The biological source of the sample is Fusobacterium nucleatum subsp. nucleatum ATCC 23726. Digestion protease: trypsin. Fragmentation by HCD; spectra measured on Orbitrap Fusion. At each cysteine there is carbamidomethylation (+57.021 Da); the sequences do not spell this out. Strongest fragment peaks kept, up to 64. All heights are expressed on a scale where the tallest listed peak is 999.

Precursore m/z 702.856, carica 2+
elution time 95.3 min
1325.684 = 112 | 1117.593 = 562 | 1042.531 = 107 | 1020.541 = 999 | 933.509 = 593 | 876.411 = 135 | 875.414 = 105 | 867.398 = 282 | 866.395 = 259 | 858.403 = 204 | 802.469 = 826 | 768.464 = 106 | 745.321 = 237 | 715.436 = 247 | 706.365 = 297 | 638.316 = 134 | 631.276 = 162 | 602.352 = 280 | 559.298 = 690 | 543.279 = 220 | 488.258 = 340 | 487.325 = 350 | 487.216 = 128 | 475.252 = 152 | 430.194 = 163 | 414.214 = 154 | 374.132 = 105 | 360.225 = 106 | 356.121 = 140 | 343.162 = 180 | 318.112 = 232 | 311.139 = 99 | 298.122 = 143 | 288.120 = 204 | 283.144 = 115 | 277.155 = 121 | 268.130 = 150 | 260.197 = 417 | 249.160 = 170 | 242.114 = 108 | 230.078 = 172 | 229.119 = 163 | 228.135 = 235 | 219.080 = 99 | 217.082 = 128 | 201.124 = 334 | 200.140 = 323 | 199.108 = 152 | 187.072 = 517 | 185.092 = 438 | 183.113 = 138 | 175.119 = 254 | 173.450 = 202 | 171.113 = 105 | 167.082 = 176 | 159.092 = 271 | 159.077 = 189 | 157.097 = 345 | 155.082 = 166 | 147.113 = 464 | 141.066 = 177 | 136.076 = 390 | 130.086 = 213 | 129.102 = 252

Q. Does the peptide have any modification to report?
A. No modifications to list.

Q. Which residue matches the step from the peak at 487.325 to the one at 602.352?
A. Measured gap 115.027 versus residue mass 115.027: a match to aspartate (D).

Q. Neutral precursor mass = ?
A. M = (m/z − 1.00728) × 2 = 1403.697 Da.

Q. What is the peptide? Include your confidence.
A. ADTPSMSLDNILK
Conf.: 0.99

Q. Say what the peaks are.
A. {"y9": 1020.541, "y7": 802.469, "y10²⁺": 559.298, "y8": 933.509, "y10": 1117.593, "b2": 187.072, "y1": 147.113, "int. PS": 185.092, "y2": 260.197, "y4": 487.325, "int. PS-CO": 157.097, "int. SL": 201.124, "int. NI-CO": 200.140, "y5": 602.352, "y1-H2O": 129.102, "y6": 715.436, "int. NI": 228.135, "y1-NH3": 130.086, "b3": 288.120, "a2": 159.077, "int. LDN": 343.162, "int. PS-H2O": 167.082, "int. DN": 230.078, "int. LD": 229.119, "int. SLDN": 430.194, "int. PSMSLD": 631.276, "int. TP": 199.108, "int. SL-H2O": 183.113, "int. DT": 217.082, "int. TP-CO": 171.113, "int. SM": 219.080}

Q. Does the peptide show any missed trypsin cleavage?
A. None were missed.

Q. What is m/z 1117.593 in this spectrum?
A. m/z 1117.593 corresponds to y10, i.e. the last 10 residues (PSMSLDNILK), charge 1+.